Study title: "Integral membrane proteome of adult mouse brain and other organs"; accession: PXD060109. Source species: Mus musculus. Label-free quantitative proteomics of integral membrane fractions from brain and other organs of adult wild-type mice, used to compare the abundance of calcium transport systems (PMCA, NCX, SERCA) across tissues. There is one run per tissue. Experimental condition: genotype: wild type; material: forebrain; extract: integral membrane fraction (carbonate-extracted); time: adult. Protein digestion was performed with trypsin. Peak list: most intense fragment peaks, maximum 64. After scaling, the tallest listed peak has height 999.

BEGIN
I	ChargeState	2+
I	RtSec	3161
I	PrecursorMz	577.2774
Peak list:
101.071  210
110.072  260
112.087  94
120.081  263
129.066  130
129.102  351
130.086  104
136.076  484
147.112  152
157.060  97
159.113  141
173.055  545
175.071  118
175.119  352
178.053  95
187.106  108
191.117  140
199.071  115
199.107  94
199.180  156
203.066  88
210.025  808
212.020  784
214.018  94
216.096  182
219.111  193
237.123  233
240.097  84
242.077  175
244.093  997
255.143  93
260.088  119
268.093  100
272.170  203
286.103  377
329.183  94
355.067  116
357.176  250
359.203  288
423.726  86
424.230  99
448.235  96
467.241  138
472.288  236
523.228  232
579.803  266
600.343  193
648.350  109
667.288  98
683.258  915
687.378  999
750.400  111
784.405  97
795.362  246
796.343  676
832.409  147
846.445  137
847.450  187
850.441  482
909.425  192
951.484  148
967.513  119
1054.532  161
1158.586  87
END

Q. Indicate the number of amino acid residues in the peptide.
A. It contains 10 residues.

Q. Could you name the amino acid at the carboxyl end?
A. Residue: arginine (R).

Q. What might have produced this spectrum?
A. DSTYSQLSPR
Assignment confidence: 0.99

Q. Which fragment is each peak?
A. 175.119: y1; 272.170: y2; 359.203: y3; 472.288: y4; 600.343: y5; 687.378: y6; 850.441: y7; 951.484: y8; 203.066: b2; 795.362: b7; 255.143: y2-17; 467.241: y8-18(2+); 286.103: b3-18; 175.071: a2; 329.183: internal SQL; 101.071: immonium Q; 112.087: immonium R-17; 136.076: immonium Y
Likely interfering peptide: DGALIC(cam)TSC(cam)R (2+), giving 173.055: b2; 244.093: b3; 357.176: b4; 523.228: y4; 683.258: y5; 796.343: y6; 909.425: y7